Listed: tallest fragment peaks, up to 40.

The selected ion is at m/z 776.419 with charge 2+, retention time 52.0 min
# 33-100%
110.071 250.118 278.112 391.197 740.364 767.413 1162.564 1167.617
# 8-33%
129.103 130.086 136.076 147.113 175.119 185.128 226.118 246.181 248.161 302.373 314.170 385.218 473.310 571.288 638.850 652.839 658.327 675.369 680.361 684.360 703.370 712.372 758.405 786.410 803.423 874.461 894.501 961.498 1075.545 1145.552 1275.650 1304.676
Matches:
* IAEMGRPILGEHTK	high, 99%
Calculated monoisotopic mass: 1550.8239 Da
Share of listed intensity explained: 40%
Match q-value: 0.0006
Precursor neutral mass: 1550.823 Da
Identified fragments:
110.071	imm(H)
129.103	y1-18
130.086	y1-17
147.113	y1
185.128	b2
248.161	y2
314.170	b3
385.218	y3
571.288	y5
652.839	b12^2
658.327	b6
684.360	y6
703.370	b13^2
767.413	p-18^2
894.501	y8
1167.617	b11
1304.676	b12

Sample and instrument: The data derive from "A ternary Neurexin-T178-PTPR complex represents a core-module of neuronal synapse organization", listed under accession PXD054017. Species in the dataset: Mus musculus and Rattus norvegicus. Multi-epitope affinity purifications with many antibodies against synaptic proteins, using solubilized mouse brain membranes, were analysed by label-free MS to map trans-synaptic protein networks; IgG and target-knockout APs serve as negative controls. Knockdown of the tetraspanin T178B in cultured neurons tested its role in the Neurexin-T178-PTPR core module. Sample details: material: brain membrane fraction; treatment: none (input membranes); method: Q Exactive HF-X, HCD top25. The protein sample was treated with trypsin for digestion. Note that fragmentation was by HCD.